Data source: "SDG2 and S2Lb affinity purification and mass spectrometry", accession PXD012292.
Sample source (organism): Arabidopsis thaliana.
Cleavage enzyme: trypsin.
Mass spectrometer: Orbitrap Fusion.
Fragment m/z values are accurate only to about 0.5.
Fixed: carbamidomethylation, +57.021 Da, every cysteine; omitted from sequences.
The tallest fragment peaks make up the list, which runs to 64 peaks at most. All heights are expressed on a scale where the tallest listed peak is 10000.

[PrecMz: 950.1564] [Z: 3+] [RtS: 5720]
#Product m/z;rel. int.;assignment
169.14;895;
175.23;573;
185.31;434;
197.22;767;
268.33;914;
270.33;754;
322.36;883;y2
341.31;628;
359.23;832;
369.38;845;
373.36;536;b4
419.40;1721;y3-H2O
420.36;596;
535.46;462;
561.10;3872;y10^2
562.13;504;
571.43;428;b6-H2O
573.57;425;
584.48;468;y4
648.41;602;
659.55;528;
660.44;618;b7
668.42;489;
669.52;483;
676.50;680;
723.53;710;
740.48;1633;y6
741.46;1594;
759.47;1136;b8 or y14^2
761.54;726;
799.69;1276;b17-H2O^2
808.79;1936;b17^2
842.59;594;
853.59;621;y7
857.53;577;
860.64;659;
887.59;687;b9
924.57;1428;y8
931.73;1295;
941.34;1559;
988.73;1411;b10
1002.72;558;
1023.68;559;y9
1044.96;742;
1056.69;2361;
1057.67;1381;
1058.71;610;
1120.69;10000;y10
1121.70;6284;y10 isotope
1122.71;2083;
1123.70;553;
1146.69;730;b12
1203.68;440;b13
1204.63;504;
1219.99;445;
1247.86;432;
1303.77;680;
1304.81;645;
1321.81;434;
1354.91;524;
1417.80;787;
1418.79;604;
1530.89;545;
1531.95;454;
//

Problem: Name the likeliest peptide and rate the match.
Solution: TTGLTDAVQTGTGQLNGIPVALGVM[+15.9949]DFR (confident)